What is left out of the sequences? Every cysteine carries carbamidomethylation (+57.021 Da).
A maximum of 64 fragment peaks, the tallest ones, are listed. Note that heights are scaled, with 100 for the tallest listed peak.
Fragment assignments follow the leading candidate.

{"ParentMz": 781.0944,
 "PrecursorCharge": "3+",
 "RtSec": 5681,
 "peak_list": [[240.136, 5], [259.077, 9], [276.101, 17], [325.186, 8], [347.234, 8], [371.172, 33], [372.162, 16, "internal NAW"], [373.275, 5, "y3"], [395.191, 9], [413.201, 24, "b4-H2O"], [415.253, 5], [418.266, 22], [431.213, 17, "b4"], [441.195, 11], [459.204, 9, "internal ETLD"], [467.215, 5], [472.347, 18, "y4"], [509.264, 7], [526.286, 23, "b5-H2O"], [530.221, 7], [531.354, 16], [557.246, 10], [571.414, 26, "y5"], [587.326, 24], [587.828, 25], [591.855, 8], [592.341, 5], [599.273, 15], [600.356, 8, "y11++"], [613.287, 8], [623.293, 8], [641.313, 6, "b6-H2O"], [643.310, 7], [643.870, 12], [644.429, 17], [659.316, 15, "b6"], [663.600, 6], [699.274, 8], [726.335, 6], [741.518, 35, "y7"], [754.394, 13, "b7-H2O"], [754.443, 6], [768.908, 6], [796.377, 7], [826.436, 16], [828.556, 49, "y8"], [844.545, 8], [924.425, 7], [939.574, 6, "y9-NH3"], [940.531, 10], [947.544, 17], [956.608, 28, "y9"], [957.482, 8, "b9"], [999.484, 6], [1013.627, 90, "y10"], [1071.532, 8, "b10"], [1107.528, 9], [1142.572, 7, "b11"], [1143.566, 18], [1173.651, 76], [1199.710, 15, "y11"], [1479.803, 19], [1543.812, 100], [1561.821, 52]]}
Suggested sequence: SLETLDLGQNAWGQSGIVVLLK
Conf.: very strong
Modifications: none | Cleavages seen: 12 of 21 | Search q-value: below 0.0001 | Observed mass: 2340.261 Da

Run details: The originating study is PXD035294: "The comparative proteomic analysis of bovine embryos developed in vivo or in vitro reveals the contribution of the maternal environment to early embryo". Sample: Bos taurus. The protease used was trypsin. Mass spectrometer used: timsTOF.